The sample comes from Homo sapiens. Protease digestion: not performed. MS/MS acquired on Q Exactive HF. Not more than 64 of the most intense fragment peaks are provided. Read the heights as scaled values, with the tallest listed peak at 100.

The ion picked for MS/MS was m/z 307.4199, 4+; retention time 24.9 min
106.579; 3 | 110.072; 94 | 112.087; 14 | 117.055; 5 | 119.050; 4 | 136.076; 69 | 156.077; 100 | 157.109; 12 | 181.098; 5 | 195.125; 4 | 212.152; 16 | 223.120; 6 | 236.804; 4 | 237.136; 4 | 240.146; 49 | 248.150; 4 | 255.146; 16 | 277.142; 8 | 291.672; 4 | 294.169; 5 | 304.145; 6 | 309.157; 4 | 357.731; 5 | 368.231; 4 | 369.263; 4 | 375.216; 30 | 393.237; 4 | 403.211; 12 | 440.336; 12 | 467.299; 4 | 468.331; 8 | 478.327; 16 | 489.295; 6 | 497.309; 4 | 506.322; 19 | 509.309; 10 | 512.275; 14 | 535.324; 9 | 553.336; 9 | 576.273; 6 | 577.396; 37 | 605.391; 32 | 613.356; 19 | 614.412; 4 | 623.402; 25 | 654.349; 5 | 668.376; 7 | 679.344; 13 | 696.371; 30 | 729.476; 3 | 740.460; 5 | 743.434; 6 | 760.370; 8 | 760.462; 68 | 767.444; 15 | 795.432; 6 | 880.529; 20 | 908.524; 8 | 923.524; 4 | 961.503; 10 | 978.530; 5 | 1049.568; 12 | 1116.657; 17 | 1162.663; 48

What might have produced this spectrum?
1. RM[+15.9949]YHRVLVH: almost certain

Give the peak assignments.
110.072 Imm-H; 112.087 Imm-R-NH3; 136.076 Imm-Y; 156.077 y1; 237.136 y2-H2O; 240.146 b2-CH4SO; 255.146 y2; 304.145 b2; 368.231 y3; 369.263 internal RVL; 393.237 internal HRV; 403.211 b3-CH4SO; 467.299 y4; 468.331 internal RVLV; 506.322 internal HRVL; 623.402 y5; 696.371 b5-CH4SO; 743.434 y6-NH3; 760.370 b5; 760.462 y6; 908.524 b7-CH4SO; 923.524 y7

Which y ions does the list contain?
y1, y2, y3, y4, y5, y6 and y7.

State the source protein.
Probable ATP-dependent RNA helicase DDX60-like (DDX60L, Q5H9U9), residues 273 to 281.

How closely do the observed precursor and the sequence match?
Theoretical m/z = 307.4198, thus error = +0.2 ppm.